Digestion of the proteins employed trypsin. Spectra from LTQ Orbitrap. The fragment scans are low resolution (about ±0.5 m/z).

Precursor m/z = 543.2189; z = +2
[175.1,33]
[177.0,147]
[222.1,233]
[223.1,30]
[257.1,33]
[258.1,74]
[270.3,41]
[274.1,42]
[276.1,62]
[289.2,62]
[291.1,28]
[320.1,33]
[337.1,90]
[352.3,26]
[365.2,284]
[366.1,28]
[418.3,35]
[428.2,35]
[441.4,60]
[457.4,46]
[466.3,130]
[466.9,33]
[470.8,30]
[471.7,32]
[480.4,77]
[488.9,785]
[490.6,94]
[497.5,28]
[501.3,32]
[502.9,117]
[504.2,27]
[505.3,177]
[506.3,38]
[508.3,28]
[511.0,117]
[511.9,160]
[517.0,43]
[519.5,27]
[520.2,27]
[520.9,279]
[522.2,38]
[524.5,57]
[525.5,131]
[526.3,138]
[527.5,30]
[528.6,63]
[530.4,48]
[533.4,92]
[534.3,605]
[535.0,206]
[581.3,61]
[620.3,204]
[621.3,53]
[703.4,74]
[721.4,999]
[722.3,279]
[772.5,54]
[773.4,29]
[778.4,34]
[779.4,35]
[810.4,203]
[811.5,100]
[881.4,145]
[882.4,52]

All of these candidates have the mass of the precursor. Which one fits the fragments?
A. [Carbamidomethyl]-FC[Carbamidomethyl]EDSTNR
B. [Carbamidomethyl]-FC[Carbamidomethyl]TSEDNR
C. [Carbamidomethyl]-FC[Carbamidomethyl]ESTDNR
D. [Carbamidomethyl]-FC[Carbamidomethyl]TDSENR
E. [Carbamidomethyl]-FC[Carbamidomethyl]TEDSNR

It is D, [Carbamidomethyl]-FC[Carbamidomethyl]TDSENR. Matched b and y ions stand at 6 for A, 9 for B, 8 for C, 11 for D and 8 for E.

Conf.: 85%
Ion assignments: {"177.0": "a1", "289.2": "y2", "337.1": "a2", "365.2": "b2", "366.1": "b2 iso1", "418.3": "y3", "466.3": "b3", "505.3": "y4", "506.3": "y4 iso1", "534.3": "parent-H2O^2+", "581.3": "b4", "620.3": "y5", "621.3": "y5 iso1", "703.4": "y6-H2O", "721.4": "y6", "722.3": "y6 iso1", "779.4": "b6-H2O", "881.4": "y7", "882.4": "y7 iso1"}